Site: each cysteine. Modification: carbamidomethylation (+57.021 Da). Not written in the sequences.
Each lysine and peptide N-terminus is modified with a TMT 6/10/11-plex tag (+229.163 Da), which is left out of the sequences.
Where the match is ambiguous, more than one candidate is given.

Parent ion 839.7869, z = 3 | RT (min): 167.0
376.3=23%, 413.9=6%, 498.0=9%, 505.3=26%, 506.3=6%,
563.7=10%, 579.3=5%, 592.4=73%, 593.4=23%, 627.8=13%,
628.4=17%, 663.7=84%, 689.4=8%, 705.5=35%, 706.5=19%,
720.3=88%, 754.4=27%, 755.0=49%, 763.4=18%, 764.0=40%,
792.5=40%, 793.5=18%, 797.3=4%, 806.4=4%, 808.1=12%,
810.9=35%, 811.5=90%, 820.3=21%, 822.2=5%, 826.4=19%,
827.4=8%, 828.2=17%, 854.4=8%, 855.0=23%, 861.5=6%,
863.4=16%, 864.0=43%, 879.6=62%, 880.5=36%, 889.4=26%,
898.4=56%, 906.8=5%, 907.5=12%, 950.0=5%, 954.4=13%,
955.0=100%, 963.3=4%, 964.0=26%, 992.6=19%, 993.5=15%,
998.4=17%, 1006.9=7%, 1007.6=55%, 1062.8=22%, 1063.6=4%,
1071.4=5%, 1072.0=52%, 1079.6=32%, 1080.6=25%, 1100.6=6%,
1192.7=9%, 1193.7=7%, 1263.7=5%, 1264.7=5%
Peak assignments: 376.3 y1 +K; 505.3 y2 +E; 592.4 y3 +S; 705.5 y4 +L; 792.5 y5 +S; 879.6 y6 +S; 992.6 y7 +L; 1079.6 y8 +S; 1192.7 y9 +L; 1263.7 y10 +A; 689.4 b5; 826.4 b6 +H; 413.9 b6++; 498.0 b8++ +PA; 563.7 b9++ +M; 627.8 b10++ +E; 663.7 b11++ +A; 720.3 b12++ +L; 763.4 b13++ +S; 820.3 b14++ +L; 863.4 b15++ +S; 964.0 b17++ +SL; 1006.9 b18++ +S; 1072.0 b19++ +E; 861.5 y6-H2O; 506.3 y2 isotope; 593.4 y3 isotope; 706.5 y4 isotope; 793.5 y5 isotope; 827.4 b6 isotope; 880.5 y6 isotope; 993.5 y7 isotope; 1193.7 y9 isotope; 1264.7 y10 isotope
Best hit: AGSPFHPAMEALSLSSLSEK
Confidence in the match: near certain, 99%
Not ruled out: none close
Modified residues: only the fixed ones; Elemental formula: C106[13C]8H183N25[15N]2O34S; Precursor error: +1.5 ppm; Matched intensity: 53%; Bond coverage: 14 of 19; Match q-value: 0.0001; Protein: Nucleolar pre-ribosomal-associated protein 1 (URB1, O60287); Neutral mass: 2516.339 Da

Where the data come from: The sample material stems from Homo sapiens. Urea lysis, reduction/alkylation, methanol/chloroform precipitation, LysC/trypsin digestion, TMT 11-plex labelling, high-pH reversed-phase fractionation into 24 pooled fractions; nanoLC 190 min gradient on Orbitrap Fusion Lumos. Sample details: run type: fraction series; strain: Jurkat; material: cells; health: T-cell acute lymphoblastic leukemia cell line; time: 4 hours; tmt channels: vehicle (DMSO) x3, ALV1 1 µM, ALV2 1 µM; fraction: 6. Digestion: trypsin. Peptides were fragmented with CID and the spectra were recorded on Orbitrap Fusion Lumos. Expect fragment mass errors of up to 0.5 m/z.